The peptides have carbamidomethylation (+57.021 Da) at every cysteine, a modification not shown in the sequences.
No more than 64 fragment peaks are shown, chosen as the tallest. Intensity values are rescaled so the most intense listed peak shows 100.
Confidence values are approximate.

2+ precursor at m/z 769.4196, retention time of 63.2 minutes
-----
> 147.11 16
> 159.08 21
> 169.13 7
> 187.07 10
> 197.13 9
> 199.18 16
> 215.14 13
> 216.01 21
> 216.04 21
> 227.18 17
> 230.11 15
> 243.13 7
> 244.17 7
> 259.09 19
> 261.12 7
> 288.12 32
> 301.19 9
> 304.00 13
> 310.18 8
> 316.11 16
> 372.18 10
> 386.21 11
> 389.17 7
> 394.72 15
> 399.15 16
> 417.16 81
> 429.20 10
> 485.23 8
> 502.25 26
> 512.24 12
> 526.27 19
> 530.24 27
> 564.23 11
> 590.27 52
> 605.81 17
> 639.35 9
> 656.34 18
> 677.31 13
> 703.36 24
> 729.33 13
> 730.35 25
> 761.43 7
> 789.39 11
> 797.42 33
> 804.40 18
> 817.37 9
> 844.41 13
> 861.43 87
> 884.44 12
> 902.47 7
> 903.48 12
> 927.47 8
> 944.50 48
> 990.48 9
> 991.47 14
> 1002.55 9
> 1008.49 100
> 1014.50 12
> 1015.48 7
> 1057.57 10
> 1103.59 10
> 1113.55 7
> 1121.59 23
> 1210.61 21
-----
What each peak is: 147.11 (y1+), 199.18 (a2+), 227.18 (b2+), 310.18 (y2+), 605.81 (y11++), 656.34 (y12++), 1014.50 (y9+), 1113.55 (y10+), 1210.61 (y11+)
Possible sequences:
* IITPVCSSTGIVYK (confidence 0.90)
Mods: only the fixed ones
Chemical formula: C69H116N16O21S
Calculated monoisotopic mass: 1536.8222 Da
Precursor mass error: +1.6 ppm
Matched intensity: 11%
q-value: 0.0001
Protein match: NFX1-type zinc finger-containing protein 1 (ZNFX1, E1BN24)
Protein positions: 417-430
Precursor neutral mass: 1536.825 Da
Residues whose order the peaks leave open: C6-V12

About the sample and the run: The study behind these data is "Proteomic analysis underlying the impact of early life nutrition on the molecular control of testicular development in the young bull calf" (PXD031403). In terms of species, the sample is from Bos taurus. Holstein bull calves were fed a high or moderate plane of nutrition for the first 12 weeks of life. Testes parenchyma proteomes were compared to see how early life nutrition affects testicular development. Conditions of this sample: material: testes parenchyma. Proteolysis was carried out with trypsin. The mass spectrometer used was Q Exactive, with HCD as the fragmentation method.